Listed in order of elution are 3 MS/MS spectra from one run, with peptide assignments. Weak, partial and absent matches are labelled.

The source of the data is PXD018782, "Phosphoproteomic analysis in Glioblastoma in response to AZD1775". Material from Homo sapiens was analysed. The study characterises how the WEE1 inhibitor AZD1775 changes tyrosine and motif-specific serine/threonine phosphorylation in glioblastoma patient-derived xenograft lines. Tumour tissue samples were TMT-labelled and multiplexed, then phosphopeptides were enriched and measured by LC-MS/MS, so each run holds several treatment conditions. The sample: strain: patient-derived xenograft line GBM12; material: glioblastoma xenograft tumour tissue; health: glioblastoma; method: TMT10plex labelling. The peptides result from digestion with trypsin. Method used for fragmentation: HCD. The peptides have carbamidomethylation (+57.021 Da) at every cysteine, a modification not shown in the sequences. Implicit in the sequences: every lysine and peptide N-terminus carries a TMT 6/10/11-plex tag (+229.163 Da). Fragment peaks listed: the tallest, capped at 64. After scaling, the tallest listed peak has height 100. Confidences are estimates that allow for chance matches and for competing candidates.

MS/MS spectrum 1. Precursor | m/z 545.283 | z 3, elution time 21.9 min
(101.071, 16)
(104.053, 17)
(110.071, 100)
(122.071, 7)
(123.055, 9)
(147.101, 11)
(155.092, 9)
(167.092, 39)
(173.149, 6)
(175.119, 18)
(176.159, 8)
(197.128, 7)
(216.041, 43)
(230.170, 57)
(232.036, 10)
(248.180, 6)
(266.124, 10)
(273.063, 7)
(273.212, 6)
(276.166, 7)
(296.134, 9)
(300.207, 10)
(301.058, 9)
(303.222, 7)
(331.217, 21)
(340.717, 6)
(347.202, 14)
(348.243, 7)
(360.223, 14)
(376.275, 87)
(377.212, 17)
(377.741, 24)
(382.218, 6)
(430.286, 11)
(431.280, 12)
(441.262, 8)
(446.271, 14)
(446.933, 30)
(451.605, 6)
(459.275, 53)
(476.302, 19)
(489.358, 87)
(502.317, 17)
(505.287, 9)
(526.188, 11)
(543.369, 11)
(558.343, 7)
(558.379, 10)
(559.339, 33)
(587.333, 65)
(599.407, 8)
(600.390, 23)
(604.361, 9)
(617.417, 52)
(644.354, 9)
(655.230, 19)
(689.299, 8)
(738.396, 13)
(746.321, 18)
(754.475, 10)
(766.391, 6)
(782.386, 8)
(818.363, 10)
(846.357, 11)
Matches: unassigned
Neutral mass: 1632.827 Da

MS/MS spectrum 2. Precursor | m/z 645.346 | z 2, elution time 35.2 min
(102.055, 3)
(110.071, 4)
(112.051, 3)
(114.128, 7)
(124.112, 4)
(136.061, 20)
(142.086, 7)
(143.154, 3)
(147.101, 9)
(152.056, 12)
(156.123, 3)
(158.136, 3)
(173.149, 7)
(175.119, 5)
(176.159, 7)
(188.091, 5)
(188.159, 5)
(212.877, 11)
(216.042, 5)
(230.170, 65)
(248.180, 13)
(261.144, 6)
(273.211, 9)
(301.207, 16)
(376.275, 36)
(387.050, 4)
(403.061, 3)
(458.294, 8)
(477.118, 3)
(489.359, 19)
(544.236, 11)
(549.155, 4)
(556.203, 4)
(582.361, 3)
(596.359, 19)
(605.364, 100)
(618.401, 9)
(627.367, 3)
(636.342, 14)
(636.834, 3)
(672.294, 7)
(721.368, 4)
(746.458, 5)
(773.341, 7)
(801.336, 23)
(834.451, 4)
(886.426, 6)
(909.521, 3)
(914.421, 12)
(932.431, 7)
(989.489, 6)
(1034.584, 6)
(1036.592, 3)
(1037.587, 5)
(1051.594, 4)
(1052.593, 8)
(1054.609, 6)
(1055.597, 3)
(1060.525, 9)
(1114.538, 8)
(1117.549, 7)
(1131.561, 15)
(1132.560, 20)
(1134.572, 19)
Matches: none found
Neutral mass: 1288.677 Da

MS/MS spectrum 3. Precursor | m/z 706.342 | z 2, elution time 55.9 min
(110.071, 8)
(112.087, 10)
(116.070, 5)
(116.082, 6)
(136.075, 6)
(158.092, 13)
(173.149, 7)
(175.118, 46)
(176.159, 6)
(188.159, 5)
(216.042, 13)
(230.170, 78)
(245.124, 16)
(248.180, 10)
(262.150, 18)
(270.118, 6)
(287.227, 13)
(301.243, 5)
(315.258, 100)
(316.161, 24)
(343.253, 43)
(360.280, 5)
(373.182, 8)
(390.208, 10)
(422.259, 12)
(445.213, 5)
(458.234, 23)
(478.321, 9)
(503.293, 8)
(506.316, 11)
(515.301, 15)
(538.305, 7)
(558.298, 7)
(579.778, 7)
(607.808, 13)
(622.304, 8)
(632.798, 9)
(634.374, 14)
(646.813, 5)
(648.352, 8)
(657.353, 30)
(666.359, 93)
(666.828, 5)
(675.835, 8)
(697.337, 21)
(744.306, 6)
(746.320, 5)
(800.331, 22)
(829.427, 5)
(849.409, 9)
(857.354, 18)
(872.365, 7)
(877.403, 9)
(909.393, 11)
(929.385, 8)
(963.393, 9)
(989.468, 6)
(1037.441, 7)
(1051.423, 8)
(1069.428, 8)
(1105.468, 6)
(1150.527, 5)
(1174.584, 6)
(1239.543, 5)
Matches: not identified
Neutral mass: 1410.669 Da